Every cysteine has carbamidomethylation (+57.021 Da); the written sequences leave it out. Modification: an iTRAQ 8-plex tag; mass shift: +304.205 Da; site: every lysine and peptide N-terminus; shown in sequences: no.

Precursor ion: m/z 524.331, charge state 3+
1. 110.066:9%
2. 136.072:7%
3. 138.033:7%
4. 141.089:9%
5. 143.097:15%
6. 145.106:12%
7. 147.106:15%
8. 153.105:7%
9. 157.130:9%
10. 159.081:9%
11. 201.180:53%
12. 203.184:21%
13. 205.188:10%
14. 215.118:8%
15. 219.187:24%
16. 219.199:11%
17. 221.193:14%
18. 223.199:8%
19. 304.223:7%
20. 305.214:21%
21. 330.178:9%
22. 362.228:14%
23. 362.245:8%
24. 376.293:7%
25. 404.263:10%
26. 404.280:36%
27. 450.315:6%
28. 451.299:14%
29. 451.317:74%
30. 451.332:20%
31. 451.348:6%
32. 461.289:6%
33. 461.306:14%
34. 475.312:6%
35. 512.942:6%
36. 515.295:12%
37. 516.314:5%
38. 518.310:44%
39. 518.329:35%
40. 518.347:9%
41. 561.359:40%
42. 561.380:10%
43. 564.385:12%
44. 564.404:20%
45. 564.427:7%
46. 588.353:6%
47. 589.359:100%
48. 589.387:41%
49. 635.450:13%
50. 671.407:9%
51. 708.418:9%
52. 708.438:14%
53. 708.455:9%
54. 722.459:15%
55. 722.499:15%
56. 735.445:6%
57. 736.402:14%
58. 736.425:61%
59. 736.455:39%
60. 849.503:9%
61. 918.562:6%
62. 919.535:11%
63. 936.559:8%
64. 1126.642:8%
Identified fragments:
mz,ion
451.317,y1
564.404,y2
635.450,y3
722.459,y4
404.280,b1
461.306,b2
518.329,b3
589.359,b4
736.425,b5
849.503,b6
936.559,b7
376.293,a1
305.214,cleaved tag
Sequence: VGGAFLSALK
Probability: 0.99
Molecular formula: C59[13C]14H123N17[15N]2O18 | Calculated monoisotopic mass: 1569.9704 Da | Backbone bonds with an ion: 9 of 9 | From protein: Acetyltransferase component of pyruvate dehydrogenase complex (Ahy_B09g098673, A0A444XRV9) | Protein's organism: Arachis hypogaea | Precursor neutral mass: 1569.971 Da

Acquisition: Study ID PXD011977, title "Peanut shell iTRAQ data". Origin (species): Arachis hypogaea. Conditions of this sample: run type: fraction series; material: shell; extract: high-pH reversed-phase peptide fraction; itraq channels: mixed treatment conditions. Proteins were proteolysed with trypsin. Data were collected on TripleTOF 5600.